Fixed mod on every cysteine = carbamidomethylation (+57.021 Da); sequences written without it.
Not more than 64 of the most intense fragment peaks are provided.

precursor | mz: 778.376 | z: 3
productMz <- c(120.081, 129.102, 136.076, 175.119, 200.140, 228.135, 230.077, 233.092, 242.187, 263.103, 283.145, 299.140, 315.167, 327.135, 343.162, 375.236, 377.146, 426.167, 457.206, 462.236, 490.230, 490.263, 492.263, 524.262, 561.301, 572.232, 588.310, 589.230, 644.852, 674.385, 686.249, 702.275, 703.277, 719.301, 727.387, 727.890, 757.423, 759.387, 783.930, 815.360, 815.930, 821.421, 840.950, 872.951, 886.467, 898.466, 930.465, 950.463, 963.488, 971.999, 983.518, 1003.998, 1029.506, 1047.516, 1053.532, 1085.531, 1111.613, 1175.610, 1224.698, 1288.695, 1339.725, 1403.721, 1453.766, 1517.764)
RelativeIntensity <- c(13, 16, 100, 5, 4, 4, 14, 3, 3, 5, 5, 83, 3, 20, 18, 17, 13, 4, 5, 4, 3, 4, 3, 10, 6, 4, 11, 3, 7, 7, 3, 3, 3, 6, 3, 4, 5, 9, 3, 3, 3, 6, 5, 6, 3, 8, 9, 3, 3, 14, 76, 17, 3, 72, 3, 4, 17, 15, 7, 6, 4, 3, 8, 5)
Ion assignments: 120.081 is imm. F, 136.076 is imm. Y, 175.119 is y1, 200.140 is int(NI-28), 228.135 is int(NI), 230.077 is int(DN), 242.187 is int(IK), 263.103 is int(FD), 299.140 is a2, 327.135 is b2, 343.162 is int(DNI), 375.236 is y3, 377.146 is int(FDN), 426.167 is int(YFD), 457.206 is int(DNIN), 490.230 is int(FDNI), 490.263 is y4, 492.263 is y9-64^2, 524.262 is y9^2, 561.301 is y5, 588.310 is y10^2, 589.230 is b4, 644.852 is y11^2, 674.385 is y6, 686.249 is b5-17, 703.277 is b5, 727.387 is y13-64^2, 727.890 is y13-64^2 13C, 757.423 is y7-64, 759.387 is y13^2, 783.930 is y14-64^2, 815.930 is y14^2, 821.421 is y7, 840.950 is y15-64^2, 872.951 is y15^2, 886.467 is y8-64, 898.466 is y16-64^2, 930.465 is y16^2, 950.463 is y8, 971.999 is y17-64^2, 983.518 is y9-64, 1003.998 is y17^2, 1029.506 is y9-18, 1047.516 is y9, 1053.532 is y18-64^2, 1085.531 is y18^2, 1111.613 is y10-64, 1175.610 is y10, 1224.698 is y11-64, 1288.695 is y11, 1339.725 is y12-64, 1403.721 is y12, 1453.766 is y13-64, 1517.764 is y13
Peptide: YYFDNINDIKPEM[+15.9949]LADSIR, high
Elemental formula: C104H157N25O34S
Calculated mass: 2332.1045 Da
Matched intensity: 93%
Measured neutral mass: 2332.106 Da
Order taken from the database: S17-I18

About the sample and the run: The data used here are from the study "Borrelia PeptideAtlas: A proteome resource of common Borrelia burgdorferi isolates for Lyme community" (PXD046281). Species of origin: Borreliella burgdorferi. The sample: run type: fraction series; strain: B31-5A4; extract: total proteome, high pH reversed-phase fractionation; fraction: fraction 4.